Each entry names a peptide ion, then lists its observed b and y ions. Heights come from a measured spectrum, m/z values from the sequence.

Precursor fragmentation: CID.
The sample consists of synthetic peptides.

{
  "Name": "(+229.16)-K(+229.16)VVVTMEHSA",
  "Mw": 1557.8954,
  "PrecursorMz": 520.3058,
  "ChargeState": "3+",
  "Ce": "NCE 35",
  "mz_values": [177.087,294.218,314.146,343.752,393.286,443.188,493.344,558.864,623.386,691.915],
  "intensity_values": [21,21,32,42,63,53,63,126,999,179],
  "ann": ["y2","b1++","y3","b2++","b3++","y4","b5++","b6++","b7++","b8++"]
}

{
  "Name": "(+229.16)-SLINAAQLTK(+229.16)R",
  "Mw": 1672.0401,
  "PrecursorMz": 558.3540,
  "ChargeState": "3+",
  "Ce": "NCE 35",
  "mz_values": [175.119,317.202,373.758,430.286,437.787,473.306,508.824,532.377,543.370,565.846,622.388,633.424,657.413,678.930,728.450,746.509,749.971,799.488,874.567,927.546,945.604,1130.684],
  "intensity_values": [100,133,67,300,33,100,67,67,999,33,333,100,433,500,433,67,932,300,67,166,67,33],
  "ann": ["y1","b1","y4++","b2","y5++","y6++","y7++","y2","b3","y8++","y9++","y3","b4","y10++","b5","y4","b10++","b6","y5","b7","y6","y8"]
}

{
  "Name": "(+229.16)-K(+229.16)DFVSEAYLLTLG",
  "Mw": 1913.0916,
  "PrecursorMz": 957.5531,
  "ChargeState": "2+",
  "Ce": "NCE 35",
  "mz_values": [582.837,618.355,699.887,702.455,756.429,812.971,849.523,863.495,920.037,1164.667,1235.704,1398.767,1511.851],
  "intensity_values": [75,194,552,60,999,865,30,283,45,30,45,45,30],
  "ann": ["b6++","b7++","b8++","b2","b9++","b10++","b3","b11++","b12++","b6","b7","b8","b9"]
}

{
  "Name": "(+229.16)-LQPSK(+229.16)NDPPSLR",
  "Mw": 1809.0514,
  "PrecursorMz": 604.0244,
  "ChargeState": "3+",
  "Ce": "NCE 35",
  "mz_values": [343.254,471.313,569.341,621.366,621.854,670.380],
  "intensity_values": [20,30,709,909,999,10],
  "ann": ["b1","b2","y5","b7++","y9++","y10++"]
}

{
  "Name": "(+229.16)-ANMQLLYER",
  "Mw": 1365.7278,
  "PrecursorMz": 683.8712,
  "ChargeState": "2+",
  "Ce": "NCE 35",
  "mz_values": [301.207,304.162,415.250,467.225,546.291,580.309,674.349,693.393,787.433,821.452,900.517,952.492,1063.581,1066.535,1192.623],
  "intensity_values": [150,20,210,110,180,150,500,100,859,200,999,200,330,390,559],
  "ann": ["b1","y2","b2","y3","b3","y4","b4","y5","b5","y6","b6","y7","b7","y8","b8"]
}

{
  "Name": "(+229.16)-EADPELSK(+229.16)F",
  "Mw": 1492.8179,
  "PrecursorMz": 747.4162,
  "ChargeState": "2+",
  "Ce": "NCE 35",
  "mz_values": [359.213,430.250,523.344,545.277,610.376,664.877,723.460,771.372,884.456,949.556,971.488,1064.583,1135.620],
  "intensity_values": [70,50,30,949,50,110,80,40,30,999,10,30,50],
  "ann": ["b1","b2","y2","b3","y3","b8++","y4","b5","b6","y6","b7","y7","y8"]
}

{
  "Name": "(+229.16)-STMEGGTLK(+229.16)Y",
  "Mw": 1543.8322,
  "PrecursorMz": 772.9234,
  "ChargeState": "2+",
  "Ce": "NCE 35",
  "mz_values": [317.202,418.250,539.339,549.290,614.826,652.423,678.333,682.386,735.354,753.471,792.376,810.492,867.514,893.424,996.556,1006.508,1127.597,1228.645],
  "intensity_values": [60,80,140,80,10,80,370,999,90,30,40,90,380,80,140,100,90,110],
  "ann": ["b1","b2","y2","b3","y9++","y3","b4","b9++","b5","y4","b6","y5","y6","b7","y7","b8","y8","y9"]
}

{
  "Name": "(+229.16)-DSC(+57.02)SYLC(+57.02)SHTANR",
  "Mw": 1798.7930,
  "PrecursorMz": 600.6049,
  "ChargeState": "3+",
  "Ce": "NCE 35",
  "mz_values": [175.119,231.127,289.162,299.656,343.172,345.197,360.199,423.188,432.229,461.247,479.730,561.261,592.260,604.777,670.284,679.292,684.793,685.338,720.808,728.309,756.326,813.348,842.355,845.368,955.439,958.452,1115.470,1121.516,1202.502],
  "intensity_values": [60,10,90,70,130,90,230,250,90,639,160,130,290,20,210,759,50,779,190,130,100,350,999,909,509,210,100,10,120],
  "ann": ["y1","y4++","y2","y5++","y6++","b1","y3","y7++","b2","y4","y8++","y9++","b3","y10++","b9++","b4","y11++","y6","b10++","y12++","b11++","b12++","b5","y7","b6","y8","b7","y9","b8"]
}

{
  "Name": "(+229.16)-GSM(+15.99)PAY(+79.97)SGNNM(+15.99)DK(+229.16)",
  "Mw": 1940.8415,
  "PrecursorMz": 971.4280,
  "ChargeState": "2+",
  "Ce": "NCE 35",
  "mz_values": [287.192,374.224,376.276,491.303,521.259,638.338,662.776,689.349,711.302,752.381,784.820,828.336,866.424,923.445,932.379,1010.477,1019.411,1076.432,1190.475,1253.507,1304.518,1324.544,1421.597,1451.553,1566.580,1568.632,1655.664],
  "intensity_values": [20,110,559,70,260,50,10,60,10,60,10,30,70,999,460,150,40,40,50,60,40,30,290,40,290,40,20],
  "ann": ["b1","b2","y1","y2","b3","y3","y9++","b5","y10++","y4","y11++","y12++","y5","y6","b6","y7","b7","b8","b9","y8","b10","y9","y10","b11","b12","y11","y12"]
}

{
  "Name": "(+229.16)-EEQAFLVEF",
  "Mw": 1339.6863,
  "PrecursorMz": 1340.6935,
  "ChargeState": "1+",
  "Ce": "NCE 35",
  "mz_values": [488.255,616.314,687.351,834.419,947.504,1046.572,1175.615],
  "intensity_values": [60,140,240,529,839,999,749],
  "ann": ["b2","b3","b4","b5","b6","b7","b8"]
}

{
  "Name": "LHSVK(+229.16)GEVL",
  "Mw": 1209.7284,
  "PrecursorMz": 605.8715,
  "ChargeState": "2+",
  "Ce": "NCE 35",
  "mz_values": [251.150,338.182,397.758,417.234,426.269,437.251,480.800,490.790,540.324,549.329,774.492,794.509,851.530,873.561,960.593],
  "intensity_values": [250,40,80,10,30,10,20,420,999,220,90,20,10,90,390],
  "ann": ["b2","b3","b5++","y4","b6++","b4","y7++","b7++","b8++","y8++","y5","b5","b6","y6","y7"]
}